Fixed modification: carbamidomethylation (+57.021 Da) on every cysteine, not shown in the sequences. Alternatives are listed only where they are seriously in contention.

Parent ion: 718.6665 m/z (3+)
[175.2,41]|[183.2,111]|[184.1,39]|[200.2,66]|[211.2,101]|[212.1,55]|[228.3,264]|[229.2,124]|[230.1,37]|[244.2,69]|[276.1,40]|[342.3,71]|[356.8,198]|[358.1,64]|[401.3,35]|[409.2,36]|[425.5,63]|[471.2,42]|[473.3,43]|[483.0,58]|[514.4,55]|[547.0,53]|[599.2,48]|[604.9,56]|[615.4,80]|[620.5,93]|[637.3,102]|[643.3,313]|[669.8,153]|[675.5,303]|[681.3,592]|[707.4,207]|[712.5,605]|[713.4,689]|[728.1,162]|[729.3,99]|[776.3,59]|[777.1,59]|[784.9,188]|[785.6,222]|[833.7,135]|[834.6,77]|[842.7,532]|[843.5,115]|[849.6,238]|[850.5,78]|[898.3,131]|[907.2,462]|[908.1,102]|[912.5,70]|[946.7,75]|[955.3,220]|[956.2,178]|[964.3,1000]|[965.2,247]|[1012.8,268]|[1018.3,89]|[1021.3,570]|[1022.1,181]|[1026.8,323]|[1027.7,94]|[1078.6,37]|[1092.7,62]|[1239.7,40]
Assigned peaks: 175.2 y1+, 200.2 a2+, 211.2 b2-NH3+, 228.3 b2+, 342.3 b3+, 356.8 y6++, 401.3 y3+, 425.5 y7++, 471.2 b4+, 483.0 y8++, 514.4 y4+, 547.0 y9++, 615.4 y5+, 620.5 y10++, 643.3 y16+++, 681.3 y17+++, 712.5 y6+, 728.1 y12++, 784.9 y13++, 833.7 y14-H2O++, 842.7 y14++, 849.6 y7+, 850.5 y7+ M+1, 907.2 y15++, 946.7 y8-H2O+, 964.3 y16++ or y8+, 1021.3 y17++, 1092.7 y9+, 1239.7 y10+
Candidate sequences: {"INNEDNSQFKDHPTLN(-17.03)ER": "likely"}
Precursor neutral mass: 2152.978 Da

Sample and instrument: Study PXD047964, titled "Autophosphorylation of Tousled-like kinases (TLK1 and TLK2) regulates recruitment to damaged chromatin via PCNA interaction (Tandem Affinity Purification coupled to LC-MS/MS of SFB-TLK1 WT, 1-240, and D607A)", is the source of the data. This one is from Homo sapiens. Sample conditions: strain: HEK293T; material: cells; treatment: tandem affinity purification with SFB-TLK1 bait; extract: streptavidin and S-protein affinity purified complexes. Proteolytic enzyme: trypsin. Recorded on Orbitrap Fusion Lumos. Fragment tolerance: 0.5 m/z.